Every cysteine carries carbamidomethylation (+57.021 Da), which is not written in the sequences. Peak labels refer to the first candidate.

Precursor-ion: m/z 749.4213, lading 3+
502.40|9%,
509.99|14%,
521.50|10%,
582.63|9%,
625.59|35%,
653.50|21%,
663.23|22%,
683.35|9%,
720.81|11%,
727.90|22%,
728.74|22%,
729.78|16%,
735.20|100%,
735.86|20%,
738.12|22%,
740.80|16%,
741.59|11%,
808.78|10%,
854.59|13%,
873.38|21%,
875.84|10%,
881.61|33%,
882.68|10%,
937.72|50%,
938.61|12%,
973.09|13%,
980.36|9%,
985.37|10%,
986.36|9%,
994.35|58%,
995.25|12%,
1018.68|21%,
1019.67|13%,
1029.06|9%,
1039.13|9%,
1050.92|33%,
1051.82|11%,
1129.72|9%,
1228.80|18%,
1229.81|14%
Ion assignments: 502.40 y4 | 881.61 y7 +HLE | 1018.68 y8 +H | 509.99 y8++ | 875.84 y15++ | 653.50 b6 | 854.59 b8 +SN | 1129.72 b10 +FQ | 1228.80 b11 +V | 683.35 b12++ +H | 808.78 b14++ +HL | 873.38 b15++ +E | 937.72 b16++ +E | 625.59 b16+++ | 994.35 b17++ +L | 1050.92 b18++ +L | 882.68 y7 13C | 1019.67 y8 13C | 1229.81 b11 13C
Suggested sequence: [Carbamyl]-IRAIGVSNFQVHHLEELLK - favoured

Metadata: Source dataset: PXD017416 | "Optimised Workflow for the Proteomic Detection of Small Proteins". The sample was prepared from Bacillus subtilis subsp. subtilis str. 168. Cells sonicated; optional small-protein enrichment on 8.5 nm pore styrene-divinylbenzene resin; TCEP/iodoacetamide; digestion with trypsin, Lys-C or Arg-C (RapiGest in main experiment); C18 tips; nanoLC C18 20 cm; top20 CID on Orbitrap Elite or top10 HCD on Q Exactive. Sample details: strain: 168 trp+; material: cells; extract: Lys-C digest; method: LTQ Orbitrap Elite, CID. Peptides were generated by digestion with trypsin. Fragmentation method: CID. Low-resolution MS/MS; allow 0.5 m/z on fragment masses.